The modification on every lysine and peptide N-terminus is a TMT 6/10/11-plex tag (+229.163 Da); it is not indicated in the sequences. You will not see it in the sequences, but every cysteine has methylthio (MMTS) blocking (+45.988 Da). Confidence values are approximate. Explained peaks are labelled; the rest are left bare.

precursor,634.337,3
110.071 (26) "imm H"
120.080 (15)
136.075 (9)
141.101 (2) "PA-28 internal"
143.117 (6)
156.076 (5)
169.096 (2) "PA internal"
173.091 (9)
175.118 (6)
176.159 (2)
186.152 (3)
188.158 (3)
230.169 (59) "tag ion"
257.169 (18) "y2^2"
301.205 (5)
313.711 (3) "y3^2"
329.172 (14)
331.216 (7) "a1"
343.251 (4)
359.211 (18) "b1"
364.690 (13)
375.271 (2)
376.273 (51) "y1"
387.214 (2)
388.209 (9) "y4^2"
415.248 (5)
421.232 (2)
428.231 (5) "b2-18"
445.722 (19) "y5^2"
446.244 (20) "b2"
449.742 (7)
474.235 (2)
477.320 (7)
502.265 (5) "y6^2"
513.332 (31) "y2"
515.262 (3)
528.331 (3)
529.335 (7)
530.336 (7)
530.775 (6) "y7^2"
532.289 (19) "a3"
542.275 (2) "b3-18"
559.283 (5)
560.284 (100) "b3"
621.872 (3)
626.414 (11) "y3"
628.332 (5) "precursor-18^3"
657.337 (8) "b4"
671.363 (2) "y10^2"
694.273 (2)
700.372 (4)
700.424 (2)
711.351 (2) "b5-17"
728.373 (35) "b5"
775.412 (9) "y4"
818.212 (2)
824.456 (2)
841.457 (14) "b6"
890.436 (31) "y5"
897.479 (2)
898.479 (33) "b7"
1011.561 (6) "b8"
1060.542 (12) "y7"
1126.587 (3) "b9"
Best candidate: ESNPALGIDCLHK (confidence 0.99)
PTMs: only the fixed ones
Elemental formula: C76[13C]8H139N19[15N]2O24S2
Intensity explained: 78%
Bond coverage: 12 of 12
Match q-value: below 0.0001

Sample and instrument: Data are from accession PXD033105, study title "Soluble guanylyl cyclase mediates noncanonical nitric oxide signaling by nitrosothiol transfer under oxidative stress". Species in the dataset: Mus musculus and Rattus norvegicus. The protein sample was treated with trypsin for digestion. Instrument | Q Exactive HF.